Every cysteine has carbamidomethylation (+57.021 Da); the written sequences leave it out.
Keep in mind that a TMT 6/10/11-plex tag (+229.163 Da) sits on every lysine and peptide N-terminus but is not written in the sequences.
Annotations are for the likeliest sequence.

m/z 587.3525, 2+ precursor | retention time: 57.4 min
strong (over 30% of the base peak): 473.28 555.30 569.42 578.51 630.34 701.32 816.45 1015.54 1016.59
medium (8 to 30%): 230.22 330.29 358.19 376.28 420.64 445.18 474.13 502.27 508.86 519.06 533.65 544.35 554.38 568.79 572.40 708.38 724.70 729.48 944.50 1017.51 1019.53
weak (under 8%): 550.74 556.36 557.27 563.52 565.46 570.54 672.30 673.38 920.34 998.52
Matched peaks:
ion	m/z
a1	330.29
b1	358.19
y1	376.28
b2	445.18
y2	473.28
y2 iso1	474.13
b3	502.27
y3	544.35
parent-H2O^2	578.51
b4	630.34
y4	672.30
b5	701.32
y5	729.48
y6	816.45
Potential peptides:
1. QSGQAPK: near certain
Mods: only the fixed ones | Formula: C45[13C]8H90N12[15N]2O15 | Share of listed intensity explained: 52% | Cleavages seen: 6 of 6 | Taxon: Rattus norvegicus | Measured neutral mass: 1172.690 Da | Order not fixed by the main ion series: none

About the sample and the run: The analysed material came from Rattus norvegicus. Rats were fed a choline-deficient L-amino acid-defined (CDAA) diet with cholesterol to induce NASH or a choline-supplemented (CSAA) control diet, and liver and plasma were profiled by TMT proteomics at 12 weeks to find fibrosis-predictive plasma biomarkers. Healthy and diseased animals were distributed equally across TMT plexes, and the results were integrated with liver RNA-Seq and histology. The proteins had been digested by trypsin. Fragmentation: CID; instrument: Orbitrap Fusion Lumos. Fragment masses are of low resolution, good to about 0.5 m/z.